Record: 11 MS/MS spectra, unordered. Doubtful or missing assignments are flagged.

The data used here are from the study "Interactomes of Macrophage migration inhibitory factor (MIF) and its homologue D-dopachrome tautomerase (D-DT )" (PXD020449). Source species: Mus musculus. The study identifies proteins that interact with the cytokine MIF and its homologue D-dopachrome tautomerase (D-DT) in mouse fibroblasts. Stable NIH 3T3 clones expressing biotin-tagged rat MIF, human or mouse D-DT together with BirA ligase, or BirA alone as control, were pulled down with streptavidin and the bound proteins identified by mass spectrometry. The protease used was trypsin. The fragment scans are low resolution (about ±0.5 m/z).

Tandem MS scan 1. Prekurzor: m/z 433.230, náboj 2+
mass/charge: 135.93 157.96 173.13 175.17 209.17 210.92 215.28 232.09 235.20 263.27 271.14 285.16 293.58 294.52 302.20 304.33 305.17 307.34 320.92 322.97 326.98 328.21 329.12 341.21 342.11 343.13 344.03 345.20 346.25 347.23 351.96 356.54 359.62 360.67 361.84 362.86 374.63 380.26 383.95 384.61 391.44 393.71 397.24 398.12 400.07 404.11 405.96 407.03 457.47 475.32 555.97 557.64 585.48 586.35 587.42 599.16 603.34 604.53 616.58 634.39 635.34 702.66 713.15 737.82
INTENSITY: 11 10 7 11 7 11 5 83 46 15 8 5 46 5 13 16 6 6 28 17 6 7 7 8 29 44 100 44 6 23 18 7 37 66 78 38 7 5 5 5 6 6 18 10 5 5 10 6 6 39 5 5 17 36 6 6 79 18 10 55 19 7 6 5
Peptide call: YVQKDGR (very high, 99%)
Identified fragments:
  175.17 y1
  232.09 y2
  347.23 y3
  475.32 y4
  603.34 y5
  302.20 y5^2
  351.96 y6^2
  263.27 b2
  634.39 b5
  235.20 a2
  604.53 y5 M+1
  635.34 b5 M+1

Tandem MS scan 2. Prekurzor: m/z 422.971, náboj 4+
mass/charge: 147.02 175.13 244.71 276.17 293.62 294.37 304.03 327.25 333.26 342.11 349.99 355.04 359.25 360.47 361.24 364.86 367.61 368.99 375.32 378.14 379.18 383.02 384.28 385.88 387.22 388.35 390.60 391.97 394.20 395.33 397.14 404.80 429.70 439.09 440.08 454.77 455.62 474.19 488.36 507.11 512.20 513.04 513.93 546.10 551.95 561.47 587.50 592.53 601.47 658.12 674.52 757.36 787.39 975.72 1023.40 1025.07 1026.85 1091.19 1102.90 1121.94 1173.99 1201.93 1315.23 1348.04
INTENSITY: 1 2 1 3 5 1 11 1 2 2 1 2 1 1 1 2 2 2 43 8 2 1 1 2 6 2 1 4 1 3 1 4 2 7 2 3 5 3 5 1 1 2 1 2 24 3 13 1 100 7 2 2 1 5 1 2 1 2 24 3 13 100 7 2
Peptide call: MLENQDLEEVITVR (moderate, 70%)
Identified fragments:
  175.13 y1
  375.32 y3
  587.50 y5
  1201.93 y10
  1102.90 b9
  551.95 b9^2
  658.12 b11^2
  601.47 y10^2 or b10^2

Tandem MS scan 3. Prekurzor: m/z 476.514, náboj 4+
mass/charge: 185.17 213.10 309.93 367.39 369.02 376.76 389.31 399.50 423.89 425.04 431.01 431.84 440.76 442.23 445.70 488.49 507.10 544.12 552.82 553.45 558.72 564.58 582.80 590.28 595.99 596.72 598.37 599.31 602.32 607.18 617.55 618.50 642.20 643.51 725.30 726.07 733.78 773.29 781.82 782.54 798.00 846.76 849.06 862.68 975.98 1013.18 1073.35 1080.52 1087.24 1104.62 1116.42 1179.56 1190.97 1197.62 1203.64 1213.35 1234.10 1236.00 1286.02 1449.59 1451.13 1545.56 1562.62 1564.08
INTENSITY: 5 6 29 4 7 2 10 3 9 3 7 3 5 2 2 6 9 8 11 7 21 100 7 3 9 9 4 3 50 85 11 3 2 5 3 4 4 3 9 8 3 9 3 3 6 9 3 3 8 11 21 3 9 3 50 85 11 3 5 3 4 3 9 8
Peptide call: VLKISEEEELDTKLTR (very high, 99%)
Identified fragments:
  389.31 y3
  309.93 y5^2
  367.39 y6^2
  423.89 y7^2
  488.49 y8^2
  1104.62 y9
  552.82 y9^2
  617.55 y10^2
  1449.59 y12
  725.30 y12^2
  1562.62 y13
  781.82 y13^2
  564.58 y14^3
  602.32 y15^3
  213.10 b2
  643.51 b11^2
  185.17 a2
  558.72 y14-H2O^3 or y14-NH3^3

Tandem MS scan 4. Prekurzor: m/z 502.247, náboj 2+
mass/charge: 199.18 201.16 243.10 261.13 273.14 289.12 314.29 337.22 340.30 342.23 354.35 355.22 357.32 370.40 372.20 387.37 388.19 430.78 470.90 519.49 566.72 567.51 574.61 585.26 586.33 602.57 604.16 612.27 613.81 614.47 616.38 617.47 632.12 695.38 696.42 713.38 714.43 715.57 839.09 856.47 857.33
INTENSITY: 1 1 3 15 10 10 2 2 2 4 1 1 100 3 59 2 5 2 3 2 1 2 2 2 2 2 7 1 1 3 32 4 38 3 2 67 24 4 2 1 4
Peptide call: [Gln->pyro-Glu]-QKM[Oxidation]SSAPQK (high, 90%)
Identified fragments:
  372.20 y3
  632.12 b6
  857.33 b8
  604.16 a6

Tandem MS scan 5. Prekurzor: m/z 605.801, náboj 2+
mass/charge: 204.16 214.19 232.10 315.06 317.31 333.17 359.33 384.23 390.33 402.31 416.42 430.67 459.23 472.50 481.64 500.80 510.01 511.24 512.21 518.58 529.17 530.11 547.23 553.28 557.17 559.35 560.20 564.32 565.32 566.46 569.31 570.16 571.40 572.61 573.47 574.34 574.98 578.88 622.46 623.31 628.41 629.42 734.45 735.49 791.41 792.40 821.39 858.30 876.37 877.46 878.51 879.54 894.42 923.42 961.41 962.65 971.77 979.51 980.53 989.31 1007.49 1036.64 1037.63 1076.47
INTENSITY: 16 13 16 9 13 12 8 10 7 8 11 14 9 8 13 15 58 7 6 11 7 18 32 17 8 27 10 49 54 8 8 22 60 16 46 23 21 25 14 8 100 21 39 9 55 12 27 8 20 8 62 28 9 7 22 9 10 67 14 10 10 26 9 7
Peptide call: SSSSKSTGSLGGR (low, 55%)
Identified fragments:
  232.10 y2
  402.31 y4
  734.45 y8
  1036.64 y11
  564.32 b6
  979.51 b11
  214.19 y2-H2O
  384.23 y4-H2O
  459.23 b5-H2O
  791.41 b9-H2O
  961.41 b11-H2O
  510.01 y11-H2O^2 or b12-H2O^2
  735.49 y8 M+1
  980.53 b11 M+1
  1037.63 y11 M+1

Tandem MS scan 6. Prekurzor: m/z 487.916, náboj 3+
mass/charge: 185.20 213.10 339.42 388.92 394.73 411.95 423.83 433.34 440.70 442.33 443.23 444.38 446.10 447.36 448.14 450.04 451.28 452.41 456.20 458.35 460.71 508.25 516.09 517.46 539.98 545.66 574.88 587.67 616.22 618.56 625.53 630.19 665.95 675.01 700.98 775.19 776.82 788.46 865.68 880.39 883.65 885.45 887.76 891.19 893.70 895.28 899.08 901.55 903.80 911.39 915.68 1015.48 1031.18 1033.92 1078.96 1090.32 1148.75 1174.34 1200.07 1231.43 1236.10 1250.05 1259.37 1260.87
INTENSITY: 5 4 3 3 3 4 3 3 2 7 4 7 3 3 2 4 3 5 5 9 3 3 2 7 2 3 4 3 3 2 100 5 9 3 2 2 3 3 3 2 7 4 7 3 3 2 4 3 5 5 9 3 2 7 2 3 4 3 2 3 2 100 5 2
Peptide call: LVTDEKVSDNWR (very high, 99%)
Identified fragments:
  388.92 y6^2
  517.46 y8^2
  1148.75 y9
  1250.05 y10
  625.53 y10^2
  458.35 y3-NH3
  665.95 y11-H2O^2

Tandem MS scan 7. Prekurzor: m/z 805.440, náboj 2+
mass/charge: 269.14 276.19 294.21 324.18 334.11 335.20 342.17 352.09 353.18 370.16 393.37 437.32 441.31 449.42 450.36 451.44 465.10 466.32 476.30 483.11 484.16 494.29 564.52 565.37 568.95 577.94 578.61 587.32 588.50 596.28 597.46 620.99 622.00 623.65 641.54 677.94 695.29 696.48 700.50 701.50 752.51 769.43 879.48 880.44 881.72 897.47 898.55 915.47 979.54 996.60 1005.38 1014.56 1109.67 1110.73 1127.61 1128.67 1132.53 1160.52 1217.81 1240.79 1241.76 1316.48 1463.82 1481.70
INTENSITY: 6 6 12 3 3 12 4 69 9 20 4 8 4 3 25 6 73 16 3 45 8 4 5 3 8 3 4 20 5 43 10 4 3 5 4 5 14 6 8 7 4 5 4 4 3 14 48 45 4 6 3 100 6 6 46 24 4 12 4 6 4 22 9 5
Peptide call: ASPNLLGKGAPSPWSK (high, 90%)
Identified fragments:
  1014.56 y10
  1127.61 y11
  564.52 y11^2
  1240.79 y12
  620.99 y12^2
  677.94 y13^2
  370.16 b4
  483.11 b5
  596.28 b6
  1463.82 b15
  587.32 y5-NH3
  996.60 y10-H2O
  1109.67 y11-H2O
  352.09 b4-H2O
  465.10 b5-H2O
  342.17 a4
  484.16 b5 M+1
  588.50 y5-NH3 M+1
  597.46 b6 M+1
  1128.67 y11 M+1
  1241.76 y12 M+1

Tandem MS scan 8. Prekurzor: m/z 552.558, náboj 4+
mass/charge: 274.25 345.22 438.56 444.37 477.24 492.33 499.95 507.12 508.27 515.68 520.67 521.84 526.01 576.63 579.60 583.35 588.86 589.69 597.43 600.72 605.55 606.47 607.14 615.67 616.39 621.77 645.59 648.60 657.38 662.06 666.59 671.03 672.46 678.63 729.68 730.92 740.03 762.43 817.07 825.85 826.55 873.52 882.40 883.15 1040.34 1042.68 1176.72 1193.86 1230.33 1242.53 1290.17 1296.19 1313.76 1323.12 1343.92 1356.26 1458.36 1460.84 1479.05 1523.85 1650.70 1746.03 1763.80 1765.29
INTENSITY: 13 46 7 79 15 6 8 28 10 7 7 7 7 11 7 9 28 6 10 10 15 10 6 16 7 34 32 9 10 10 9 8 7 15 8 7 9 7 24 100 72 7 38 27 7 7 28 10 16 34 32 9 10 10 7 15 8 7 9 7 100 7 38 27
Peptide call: EIKDGKM[Oxidation]VVTLTFGDIVAVR (very high, 99%)
Identified fragments:
  274.25 y2
  345.22 y3
  444.37 y4
  672.46 y6
  666.59 b12^2
  740.03 b13^2
  1650.70 b15
  825.85 b15^2
  1763.80 b16
  882.40 b16^2
  588.86 b16^3
  621.77 b17^3
  678.63 b19^3
  657.38 b12-H2O^2
  1460.84 b13-H2O
  817.07 b15-H2O^2
  873.52 b16-H2O^2
  645.59 b18^3 or y12^2

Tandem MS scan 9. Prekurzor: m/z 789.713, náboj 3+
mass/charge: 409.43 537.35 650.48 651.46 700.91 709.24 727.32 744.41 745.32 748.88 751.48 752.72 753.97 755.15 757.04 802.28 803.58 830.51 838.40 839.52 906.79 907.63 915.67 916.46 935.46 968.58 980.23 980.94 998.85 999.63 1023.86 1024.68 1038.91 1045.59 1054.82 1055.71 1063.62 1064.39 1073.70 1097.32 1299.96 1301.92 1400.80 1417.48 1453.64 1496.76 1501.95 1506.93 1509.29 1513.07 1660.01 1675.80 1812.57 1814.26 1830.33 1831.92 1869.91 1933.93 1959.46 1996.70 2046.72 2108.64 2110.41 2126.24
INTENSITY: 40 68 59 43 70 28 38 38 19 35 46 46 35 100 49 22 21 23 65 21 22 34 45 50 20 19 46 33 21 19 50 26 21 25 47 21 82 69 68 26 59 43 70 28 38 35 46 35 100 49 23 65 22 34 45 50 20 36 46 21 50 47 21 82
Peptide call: [Gln->pyro-Glu]-QNRRPGTGGKTGSGGGSSGGGGAGPGGR (low, 60%)
Identified fragments:
  916.46 y12
  1675.80 y22
  838.40 y22^2
  915.67 y24^2
  752.72 y27^3
  907.63 b9
  1097.32 b27^2
  906.79 y24-H2O^2 or y24-NH3^2

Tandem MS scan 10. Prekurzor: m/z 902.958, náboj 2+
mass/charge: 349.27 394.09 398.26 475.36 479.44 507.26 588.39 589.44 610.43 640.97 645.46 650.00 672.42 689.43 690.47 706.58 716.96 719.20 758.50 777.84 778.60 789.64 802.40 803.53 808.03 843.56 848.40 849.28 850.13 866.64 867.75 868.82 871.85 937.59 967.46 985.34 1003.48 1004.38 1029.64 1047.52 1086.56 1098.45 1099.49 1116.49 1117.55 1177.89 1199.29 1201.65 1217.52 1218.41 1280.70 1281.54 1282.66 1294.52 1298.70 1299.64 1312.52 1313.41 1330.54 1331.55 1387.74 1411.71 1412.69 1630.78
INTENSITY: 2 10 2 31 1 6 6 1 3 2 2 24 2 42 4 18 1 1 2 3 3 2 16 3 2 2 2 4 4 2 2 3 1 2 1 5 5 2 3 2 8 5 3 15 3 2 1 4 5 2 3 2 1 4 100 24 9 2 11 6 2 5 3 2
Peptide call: SM[Oxidation]AKPEELDSLIGDKR (low, 55%) or ETLRTEADSISGRVDR (very low, 10%)
The fragments do not clearly separate these candidates.
Identified fragments (top candidate):
  475.36 y4
  588.39 y5
  1217.52 b11
  1330.54 b12
  1630.78 b15
  1086.56 b10-H2O
  1312.52 b12-H2O
  589.44 y5 M+1
  1218.41 b11 M+1
  1313.41 b12-H2O M+1
  1331.55 b12 M+1

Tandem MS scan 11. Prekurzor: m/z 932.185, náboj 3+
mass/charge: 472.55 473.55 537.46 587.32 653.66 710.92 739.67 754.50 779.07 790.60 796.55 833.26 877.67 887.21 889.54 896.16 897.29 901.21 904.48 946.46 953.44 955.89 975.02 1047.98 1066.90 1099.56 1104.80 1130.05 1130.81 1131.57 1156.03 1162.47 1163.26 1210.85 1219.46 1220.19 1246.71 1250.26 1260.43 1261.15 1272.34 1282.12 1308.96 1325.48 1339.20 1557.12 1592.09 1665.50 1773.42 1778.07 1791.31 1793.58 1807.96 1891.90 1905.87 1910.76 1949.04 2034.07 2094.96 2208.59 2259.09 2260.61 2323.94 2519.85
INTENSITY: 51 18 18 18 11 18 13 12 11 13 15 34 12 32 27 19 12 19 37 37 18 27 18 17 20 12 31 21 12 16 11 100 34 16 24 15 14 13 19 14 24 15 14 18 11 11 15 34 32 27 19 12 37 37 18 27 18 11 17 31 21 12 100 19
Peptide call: LPFPIIDDKGRDLAILLGM[Oxidation]LDPVEK (high, 90%)
Identified fragments:
  472.55 y4
  587.32 y5
  904.48 y8
  1219.46 y22^2
  796.55 b7
  833.26 b15^2
  1778.07 b16
  889.54 b16^2
  946.46 b17^2
  975.02 b18^2
  2208.59 b20
  1104.80 b20^2
  1162.47 b21^2
  2519.85 b23
  1260.43 b23^2
  653.66 a6
  473.55 y4 M+1